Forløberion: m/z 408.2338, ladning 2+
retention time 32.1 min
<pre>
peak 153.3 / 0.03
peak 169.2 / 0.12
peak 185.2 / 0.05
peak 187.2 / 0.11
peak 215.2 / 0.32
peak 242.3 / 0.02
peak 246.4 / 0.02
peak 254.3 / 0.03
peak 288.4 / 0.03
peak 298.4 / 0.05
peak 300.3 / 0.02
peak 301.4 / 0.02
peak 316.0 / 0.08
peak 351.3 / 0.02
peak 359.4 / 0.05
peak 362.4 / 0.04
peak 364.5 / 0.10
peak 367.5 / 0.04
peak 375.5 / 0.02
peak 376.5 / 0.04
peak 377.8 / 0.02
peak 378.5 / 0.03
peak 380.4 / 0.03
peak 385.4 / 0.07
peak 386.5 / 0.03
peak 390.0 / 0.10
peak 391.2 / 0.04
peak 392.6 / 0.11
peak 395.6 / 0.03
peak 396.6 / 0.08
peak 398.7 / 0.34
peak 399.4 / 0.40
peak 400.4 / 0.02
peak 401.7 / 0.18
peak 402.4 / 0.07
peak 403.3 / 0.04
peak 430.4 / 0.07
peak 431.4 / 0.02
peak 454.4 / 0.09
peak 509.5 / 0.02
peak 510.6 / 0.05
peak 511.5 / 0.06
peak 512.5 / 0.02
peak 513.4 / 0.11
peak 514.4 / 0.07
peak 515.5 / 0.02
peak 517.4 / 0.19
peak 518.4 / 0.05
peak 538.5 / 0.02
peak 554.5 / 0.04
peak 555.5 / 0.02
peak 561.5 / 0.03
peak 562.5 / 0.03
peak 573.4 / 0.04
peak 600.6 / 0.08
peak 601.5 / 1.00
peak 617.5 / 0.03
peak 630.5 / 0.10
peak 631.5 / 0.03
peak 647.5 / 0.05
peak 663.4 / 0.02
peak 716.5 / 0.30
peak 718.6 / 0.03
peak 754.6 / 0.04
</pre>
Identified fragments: 153.3 -> y1 +K(+6.02), 254.3 -> y2 +T, 454.4 -> y4 +SI, 601.5 -> y5 +F, 716.5 -> y6 +D, 215.2 -> b2 +VD, 362.4 -> b3 +F, 663.4 -> b6 +SIT, 187.2 -> a2, 399.4 -> precursor-H2O 2+
Proposed sequence: VDFSITK(+6.02)
Probability: 99%
Alternatives: none close
Chemical formula: C31[13C]6H60N8O12; Mass error: -0.2 ppm; Backbone bonds with an ion: 5 of 6; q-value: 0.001; Protein match: Transformer-2 protein homolog beta (TRA2B, P62995); Order not shown by the fragments: S4-I5

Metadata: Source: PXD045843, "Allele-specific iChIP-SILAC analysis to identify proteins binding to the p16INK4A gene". The sample derives from Homo sapiens. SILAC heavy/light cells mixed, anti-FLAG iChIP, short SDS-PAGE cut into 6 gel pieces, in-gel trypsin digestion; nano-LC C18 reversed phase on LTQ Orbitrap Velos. Recorded for this sample: strain: HCT116; material: cells; treatment: anti-FLAG immunoprecipitation (iChIP of p16INK4A locus). Protease used: trypsin. Spectra were recorded on LTQ Orbitrap Velos using CID fragmentation. MS2 resolution: low (0.5 m/z tolerance).